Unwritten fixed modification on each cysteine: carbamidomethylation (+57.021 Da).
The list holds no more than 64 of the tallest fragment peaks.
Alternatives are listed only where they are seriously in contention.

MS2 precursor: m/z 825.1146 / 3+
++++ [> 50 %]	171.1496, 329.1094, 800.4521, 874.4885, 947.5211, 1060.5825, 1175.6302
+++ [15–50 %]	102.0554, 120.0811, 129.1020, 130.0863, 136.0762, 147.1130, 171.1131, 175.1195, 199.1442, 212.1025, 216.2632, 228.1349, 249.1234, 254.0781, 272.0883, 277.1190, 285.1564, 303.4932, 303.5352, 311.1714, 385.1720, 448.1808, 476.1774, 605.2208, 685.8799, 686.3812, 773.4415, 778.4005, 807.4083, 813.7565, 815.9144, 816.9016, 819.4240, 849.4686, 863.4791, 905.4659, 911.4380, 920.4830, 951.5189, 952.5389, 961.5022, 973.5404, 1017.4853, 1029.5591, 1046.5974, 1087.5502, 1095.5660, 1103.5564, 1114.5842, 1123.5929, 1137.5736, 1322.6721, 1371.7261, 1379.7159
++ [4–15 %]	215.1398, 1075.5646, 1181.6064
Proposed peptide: LNGMSFRVPTPNVSVTDLVAEVK
Posterior probability: 99%
Mods: none
Monoisotopic mass: 2472.3046 Da
Bond coverage: 11 of 22
Protein: Glyceraldehyde-3-phosphate dehydrogenase (gap, A0ABT6TRD7)
Position in protein: 227-249
Order not shown by the fragments: L1-N2, S5-V8, P9-T10, P11-V13, D17-E21
Matched peaks: y8 = 874.4885; y10 = 1060.5825; imm. F = 120.0811; y1-H2O = 129.1020; b10 = 1103.5564; b21^2+ = 1114.5842; y21^2+ = 1123.5929; y19^2+ = 1029.5591; y1 = 147.1130; b2 = 228.1349; b8 = 905.4659; b3 = 285.1564; internal PNV = 311.1714; imm. E = 102.0554; y13^2+ iso1 = 686.3812; y9 = 973.5404; parent-NH3^3+ = 819.4240; y7 = 773.4415; y1-NH3 = 130.0863; y13^2+ = 685.8799; a10 = 1075.5646

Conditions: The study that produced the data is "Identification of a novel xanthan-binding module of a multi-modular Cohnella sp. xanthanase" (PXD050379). Source organism: Cohnella sp. Conditions of this sample: strain: 56 VKM B-36720; genome: JAZDQE000000000; material: culture supernatant (secretome); extract: in-gel tryptic digest. Proteolysis was carried out with trypsin. Fragmentation was carried out by HCD, with Q Exactive HF as the instrument.